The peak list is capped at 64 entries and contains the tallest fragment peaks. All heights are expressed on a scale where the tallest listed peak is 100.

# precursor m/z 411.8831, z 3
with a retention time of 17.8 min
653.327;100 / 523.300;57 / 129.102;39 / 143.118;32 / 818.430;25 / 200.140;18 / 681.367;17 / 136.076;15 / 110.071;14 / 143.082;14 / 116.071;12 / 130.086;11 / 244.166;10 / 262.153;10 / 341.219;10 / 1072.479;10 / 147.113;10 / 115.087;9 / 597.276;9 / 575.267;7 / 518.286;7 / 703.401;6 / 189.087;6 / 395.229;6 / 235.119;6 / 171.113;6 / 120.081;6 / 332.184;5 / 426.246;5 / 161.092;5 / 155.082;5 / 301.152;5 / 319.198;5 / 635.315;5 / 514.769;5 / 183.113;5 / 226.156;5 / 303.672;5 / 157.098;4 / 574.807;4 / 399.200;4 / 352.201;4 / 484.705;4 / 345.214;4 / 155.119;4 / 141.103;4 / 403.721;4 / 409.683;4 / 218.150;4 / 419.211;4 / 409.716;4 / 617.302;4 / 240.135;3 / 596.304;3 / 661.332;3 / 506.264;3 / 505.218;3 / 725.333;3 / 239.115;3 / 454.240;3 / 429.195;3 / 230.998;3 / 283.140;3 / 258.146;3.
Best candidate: STNIDTEKTPK (confidence 90%)
Mods: none
Formula: C51H88N14O21
Precursor error: +2.1 ppm
Intensity explained: 21%
Source protein: Solute carrier family 35 member F5 (SLC35F5, Q8WV83)
Protein positions: 180-190
Species: Homo sapiens
Measured neutral mass: 1232.627 Da
Fragment matches: 129.102 y1-H2O, 130.086 y1-NH3, 147.113 y1, 161.092 a2, 189.087 b2, 226.156 y2-H2O, 244.166 y2, 345.214 y3, 352.201 y6^2, 409.716 y7^2, 514.769 y9-NH3^2, 703.401 y6, 818.430 y7

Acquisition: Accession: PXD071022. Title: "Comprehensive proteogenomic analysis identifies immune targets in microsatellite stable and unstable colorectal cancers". Species sampled: Homo sapiens. Sample conditions: material: primary tumor tissue (colon); clinical group: colorectal adenocarcinoma; extract: HLA class I peptides (W6/32 immunoprecipitation). No protease was added before measurement. Analysis was carried out on Orbitrap Ascend.